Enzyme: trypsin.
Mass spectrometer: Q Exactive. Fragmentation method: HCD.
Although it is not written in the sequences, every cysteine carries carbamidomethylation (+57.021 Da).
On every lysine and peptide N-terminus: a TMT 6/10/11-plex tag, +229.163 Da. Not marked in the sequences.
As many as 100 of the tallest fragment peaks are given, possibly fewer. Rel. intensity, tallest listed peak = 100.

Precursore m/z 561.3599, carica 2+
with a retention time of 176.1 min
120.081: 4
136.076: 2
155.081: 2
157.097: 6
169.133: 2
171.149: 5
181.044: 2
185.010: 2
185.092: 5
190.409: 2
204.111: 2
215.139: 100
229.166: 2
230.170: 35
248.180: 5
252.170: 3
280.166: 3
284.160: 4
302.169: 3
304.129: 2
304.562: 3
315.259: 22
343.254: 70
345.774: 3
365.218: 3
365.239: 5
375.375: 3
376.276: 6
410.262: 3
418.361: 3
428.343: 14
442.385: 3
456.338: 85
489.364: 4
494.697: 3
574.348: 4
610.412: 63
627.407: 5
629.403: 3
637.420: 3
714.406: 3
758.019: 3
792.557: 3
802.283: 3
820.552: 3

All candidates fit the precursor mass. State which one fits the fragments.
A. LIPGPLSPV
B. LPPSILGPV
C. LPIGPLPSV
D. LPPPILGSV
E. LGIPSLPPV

Answer: A, LIPGPLSPV.

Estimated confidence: fairly high
Ion assignments: 155.081 -> PG internal; 157.097 -> SP-CO internal; 185.092 -> SP internal; 215.139 -> y(2); 230.170 -> tag ion; 284.160 -> y(3)-H2O; 302.169 -> y(3); 315.259 -> a(1); 343.254 -> b(1); 365.218 -> IPGP internal; 428.343 -> a(2); 456.338 -> b(2); 610.412 -> b(4); 792.557 -> a(6); 820.552 -> b(6)